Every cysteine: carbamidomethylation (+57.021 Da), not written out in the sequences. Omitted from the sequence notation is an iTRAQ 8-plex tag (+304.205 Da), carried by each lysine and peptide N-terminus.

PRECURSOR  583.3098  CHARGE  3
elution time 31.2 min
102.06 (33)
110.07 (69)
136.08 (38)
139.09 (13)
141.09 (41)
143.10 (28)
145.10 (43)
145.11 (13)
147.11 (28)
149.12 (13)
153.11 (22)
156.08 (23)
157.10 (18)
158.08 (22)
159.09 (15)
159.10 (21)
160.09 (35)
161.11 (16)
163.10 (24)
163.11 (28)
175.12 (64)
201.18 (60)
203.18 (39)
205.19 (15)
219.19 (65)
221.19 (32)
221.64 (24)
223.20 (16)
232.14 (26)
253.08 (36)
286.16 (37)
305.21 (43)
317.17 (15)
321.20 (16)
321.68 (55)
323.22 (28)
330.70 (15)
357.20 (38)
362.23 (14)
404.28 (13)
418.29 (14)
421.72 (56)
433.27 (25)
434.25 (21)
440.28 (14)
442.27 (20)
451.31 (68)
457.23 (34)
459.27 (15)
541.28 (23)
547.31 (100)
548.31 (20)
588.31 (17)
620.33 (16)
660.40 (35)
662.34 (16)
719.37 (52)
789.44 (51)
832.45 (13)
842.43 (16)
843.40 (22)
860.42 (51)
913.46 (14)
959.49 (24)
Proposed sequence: GANLEVGNTENLGR (firm, 99%)
PTMs: only the fixed ones | Calculated monoisotopic mass: 1746.9167 Da | Organism: Penaeus vannamei | Neutral mass: 1746.908 Da
Labelled peaks:
- b3, 547.31
- y1, 175.12
- y8, 860.42
- b5, 789.44
- b4, 660.40
- immonium E, 102.06
- y2, 232.14
- b2, 433.27
- y9, 959.49
- y8-NH3, 843.40
- y5, 588.31
- y4, 459.27
- b1, 362.23
Probable second peptide in the scan: HEAAEALGSVATER/3 at m/z 582.31, with y6 662.34, y7 719.37, y8 832.45, b5 842.43

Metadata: The sample comes from Penaeus vannamei. Experimental condition: material: hepatopancreas; treatment: white spot syndrome virus infection; time: 12 h post infection. The digesting enzyme was trypsin. Instrument | Q Exactive HF.